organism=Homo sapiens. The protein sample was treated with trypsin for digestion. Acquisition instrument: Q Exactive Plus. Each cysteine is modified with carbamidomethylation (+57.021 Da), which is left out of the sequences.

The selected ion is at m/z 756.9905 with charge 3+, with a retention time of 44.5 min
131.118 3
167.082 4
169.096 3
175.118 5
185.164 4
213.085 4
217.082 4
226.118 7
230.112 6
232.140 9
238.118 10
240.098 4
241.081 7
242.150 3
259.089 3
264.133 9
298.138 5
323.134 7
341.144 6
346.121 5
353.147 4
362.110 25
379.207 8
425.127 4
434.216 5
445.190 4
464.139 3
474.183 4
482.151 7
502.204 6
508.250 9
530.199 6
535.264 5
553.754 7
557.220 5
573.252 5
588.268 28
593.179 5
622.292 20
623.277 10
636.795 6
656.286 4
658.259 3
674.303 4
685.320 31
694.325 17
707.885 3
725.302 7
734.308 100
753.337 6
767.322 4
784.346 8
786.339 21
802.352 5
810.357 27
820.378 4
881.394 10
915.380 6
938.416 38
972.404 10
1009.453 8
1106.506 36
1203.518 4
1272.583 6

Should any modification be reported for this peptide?
Yes. What should be reported: phosphorylation on S10.

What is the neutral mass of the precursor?
It is 2267.950 Da, since (m/z − 1.00728) × 3 gives that value.

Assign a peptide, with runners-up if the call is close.
VSEEQTQPPS(ph)PAGAGMSTAMGR (99%)

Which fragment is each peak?
b(2)-H2O = 169.096 | y(1) = 175.118 | int(SE) = 217.082 | int(QP) = 226.118 | int(QT) = 230.112 | y(2) = 232.140 | b(3)-H2O = 298.138 | int(SEE) = 346.121 | int(PPS(ph)) = 362.110 | y(4) = 434.216 | b(4) = 445.190 | int(SEEQ) = 474.183 | int(PPS(ph)PA) = 530.199 | y(5) = 535.264 | y(12)²⁺ = 553.754 | b(5) = 573.252 | y(13)-H3PO4²⁺ = 588.268 | y(6) = 622.292 | y(14)-H3PO4²⁺ = 636.795 | b(6)-H2O = 656.286 | b(6) = 674.303 | y(15)-H3PO4²⁺ = 685.320 | y(15)-H2O²⁺ = 725.302 | y(15)²⁺ = 734.308 | y(7) = 753.337 | b(7)-H2O = 784.346 | b(7) = 802.352 | y(8) = 810.357 | y(9) = 881.394 | y(10) = 938.416 | y(11) = 1009.453 | y(12) = 1106.506 | y(14)-H3PO4 = 1272.583